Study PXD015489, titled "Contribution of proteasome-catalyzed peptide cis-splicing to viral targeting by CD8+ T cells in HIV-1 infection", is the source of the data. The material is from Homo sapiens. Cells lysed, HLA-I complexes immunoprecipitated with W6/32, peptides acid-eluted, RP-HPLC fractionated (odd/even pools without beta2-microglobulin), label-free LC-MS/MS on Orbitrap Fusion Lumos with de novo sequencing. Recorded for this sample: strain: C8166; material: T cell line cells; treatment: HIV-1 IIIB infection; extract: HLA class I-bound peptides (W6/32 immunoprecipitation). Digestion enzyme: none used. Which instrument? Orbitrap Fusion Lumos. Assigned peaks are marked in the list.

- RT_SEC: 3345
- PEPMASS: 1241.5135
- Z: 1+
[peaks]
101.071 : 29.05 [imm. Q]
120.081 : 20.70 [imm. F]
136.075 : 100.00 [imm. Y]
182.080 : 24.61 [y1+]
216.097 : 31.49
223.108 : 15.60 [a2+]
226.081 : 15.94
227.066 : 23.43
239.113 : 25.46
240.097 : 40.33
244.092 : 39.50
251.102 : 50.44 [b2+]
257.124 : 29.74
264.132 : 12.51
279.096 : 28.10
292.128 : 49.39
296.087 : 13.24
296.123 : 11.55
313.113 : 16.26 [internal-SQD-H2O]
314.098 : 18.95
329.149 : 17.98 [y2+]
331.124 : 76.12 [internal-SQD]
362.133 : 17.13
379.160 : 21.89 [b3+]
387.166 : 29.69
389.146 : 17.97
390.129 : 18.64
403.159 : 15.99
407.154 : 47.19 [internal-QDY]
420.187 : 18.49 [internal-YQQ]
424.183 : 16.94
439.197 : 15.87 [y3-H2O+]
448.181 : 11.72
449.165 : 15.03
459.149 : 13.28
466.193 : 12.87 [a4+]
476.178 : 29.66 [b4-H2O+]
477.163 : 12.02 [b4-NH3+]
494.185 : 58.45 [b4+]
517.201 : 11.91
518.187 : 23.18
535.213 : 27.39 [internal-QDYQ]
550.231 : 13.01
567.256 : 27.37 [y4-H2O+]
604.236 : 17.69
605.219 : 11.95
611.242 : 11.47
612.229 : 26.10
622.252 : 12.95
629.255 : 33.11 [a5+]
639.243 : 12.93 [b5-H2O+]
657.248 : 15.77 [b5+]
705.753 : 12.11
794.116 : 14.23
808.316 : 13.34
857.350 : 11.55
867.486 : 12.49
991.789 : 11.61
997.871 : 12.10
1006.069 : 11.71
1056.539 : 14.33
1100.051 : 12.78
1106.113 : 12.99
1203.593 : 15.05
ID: YSQDYQQFY, secure, 99%
Modifications: none; Backbone bonds with an ion: 6 of 8; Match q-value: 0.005